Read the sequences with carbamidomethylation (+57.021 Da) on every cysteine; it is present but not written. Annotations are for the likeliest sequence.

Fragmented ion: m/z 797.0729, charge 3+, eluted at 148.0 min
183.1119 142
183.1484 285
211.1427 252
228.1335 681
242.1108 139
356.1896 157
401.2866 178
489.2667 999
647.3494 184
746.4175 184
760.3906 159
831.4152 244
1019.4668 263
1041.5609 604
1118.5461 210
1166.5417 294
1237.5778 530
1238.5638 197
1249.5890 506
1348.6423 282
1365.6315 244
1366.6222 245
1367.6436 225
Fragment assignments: y5 (489.2667); y8 +GVD (760.3906); y9 +A (831.4152); y11 +PL (1041.5609); b9 (1019.4668); b10 +V (1118.5461); b11 +M (1249.5890); b12 +V (1348.6423); internal PL-CO (183.1484); internal PL (211.1427); internal AGV (228.1335)
Leading candidate: FSRDDVIGEVMVPLAGVDPSTGK (prob. 0.90)
Calculated mass: 2388.1995 Da; Precursor error: -1.1 ppm; Explained intensity: 62%; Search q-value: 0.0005; Protein: Synaptotagmin-11 (Syt11, Q9R0N3); Organism: Mus musculus; Neutral mass: 2388.197 Da; Order not shown by the fragments: F1-E9, P13-L14, G16-D18, P19-K23

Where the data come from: Species of origin: Mus musculus. Recorded for this sample: material: whole brain lysate immunoprecipitate; treatment: anti-Gαo IP, GDP; dose: 100 µM nucleotide; extract: gel plug in-gel tryptic digest. Digestion was done with trypsin. Acquisition instrument: Q Exactive Plus.